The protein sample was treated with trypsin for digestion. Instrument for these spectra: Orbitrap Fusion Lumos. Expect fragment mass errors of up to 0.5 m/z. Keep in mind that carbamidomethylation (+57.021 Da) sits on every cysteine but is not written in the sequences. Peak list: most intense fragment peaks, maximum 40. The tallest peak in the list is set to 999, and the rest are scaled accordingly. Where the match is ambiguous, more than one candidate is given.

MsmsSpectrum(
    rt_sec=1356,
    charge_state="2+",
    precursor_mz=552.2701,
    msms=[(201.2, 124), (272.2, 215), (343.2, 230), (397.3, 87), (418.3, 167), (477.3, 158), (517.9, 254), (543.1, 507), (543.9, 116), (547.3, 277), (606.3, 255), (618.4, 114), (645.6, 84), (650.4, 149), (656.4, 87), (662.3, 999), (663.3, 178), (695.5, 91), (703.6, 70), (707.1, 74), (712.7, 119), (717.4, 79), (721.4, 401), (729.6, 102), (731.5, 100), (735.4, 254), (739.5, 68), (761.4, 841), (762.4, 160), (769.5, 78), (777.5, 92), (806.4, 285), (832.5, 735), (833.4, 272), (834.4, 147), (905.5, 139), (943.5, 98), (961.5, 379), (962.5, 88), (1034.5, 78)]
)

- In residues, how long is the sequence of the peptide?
  Its length is 11 residues.

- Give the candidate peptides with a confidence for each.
  1) AAEAVDESVGR: high

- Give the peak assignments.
  418.3 -> y4+, 547.3 -> y5+ +E, 662.3 -> y6+ +D, 761.4 -> y7+ +V, 832.5 -> y8+ +A, 961.5 -> y9+ +E, 272.2 -> b3+ +AAE, 343.2 -> b4+ +A, 943.5 -> y9-H2O+, 543.1 -> prec-H2O++, 663.3 -> y6+ isotope, 762.4 -> y7+ isotope, 833.4 -> y8+ isotope, 962.5 -> y9+ isotope

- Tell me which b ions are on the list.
  b3 and b4.

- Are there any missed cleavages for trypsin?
  Missed cleavages: none.

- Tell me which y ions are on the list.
  y4, y5, y6, y7, y8 and y9.

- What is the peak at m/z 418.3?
  Ion y4+ is the peak at m/z 418.3: the last 4 residues (SVGR), charge 1+.